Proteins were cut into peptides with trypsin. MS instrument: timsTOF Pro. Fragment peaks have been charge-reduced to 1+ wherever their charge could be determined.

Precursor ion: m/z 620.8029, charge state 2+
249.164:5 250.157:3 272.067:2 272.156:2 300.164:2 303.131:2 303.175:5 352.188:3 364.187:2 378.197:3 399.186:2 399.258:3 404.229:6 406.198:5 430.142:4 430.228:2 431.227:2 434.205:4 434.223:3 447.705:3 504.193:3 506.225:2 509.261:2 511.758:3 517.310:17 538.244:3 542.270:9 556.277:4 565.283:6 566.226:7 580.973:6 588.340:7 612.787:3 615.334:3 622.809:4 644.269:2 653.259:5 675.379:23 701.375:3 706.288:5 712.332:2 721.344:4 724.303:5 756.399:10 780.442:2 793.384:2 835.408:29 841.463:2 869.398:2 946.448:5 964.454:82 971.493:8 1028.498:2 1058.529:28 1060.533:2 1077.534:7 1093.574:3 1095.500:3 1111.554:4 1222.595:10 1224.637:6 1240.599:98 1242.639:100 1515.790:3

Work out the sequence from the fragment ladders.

The 2+ precursor ion, m/z 620.8029, has neutral mass 1239.591 Da.

Stepping through the y ions from the C-terminus, beginning from water plus a proton (19.018):
y2 303.175: +284.157 = a gap that could be Q + R
y3 404.229: +101.054 = T
y4 517.310: +113.081 = L/I
y5 588.340: +71.030 = A
y6 675.379: +87.039 = S
y7 835.408: +160.029 = C(+57.02)
y8 964.454: +129.046 = E
y9 1077.534: +113.080 = L/I
Mass difference, last y ion to MH+: 163.06 = Y

Take a proton (1.007) as the start and read the b series from the N-terminus:
b? 406.198: +405.191 = a gap of unknown composition
b? 566.226: +160.028 = C(+57.02)
b? 653.259: +87.033 = S
b? 724.303: +71.044 = A

These steps get as far as YLEC[Carbamidomethyl]SALT<gap 284.157>, leaving the gaps open. L is written for L/I.

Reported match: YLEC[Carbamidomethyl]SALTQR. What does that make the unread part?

QR accounts for the 284.157 gap (calc. 284.160).
The whole peptide comes to 1239.592 Da, against 1239.591 measured.

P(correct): 0.99
Fragment assignments: 303.175 is y2 | 404.229 is y3 | 517.310 is y4 | 588.340 is y5 | 675.379 is y6 | 835.408 is y7 | 964.454 is y8 | 1077.534 is y9 | 406.198 is b3 | 566.226 is b4 | 653.259 is b5 | 724.303 is b6 | 946.448 is y8-H2O | 706.288 is b6-H2O | 249.164 is a2 | 378.197 is a3 | 1240.599 is parent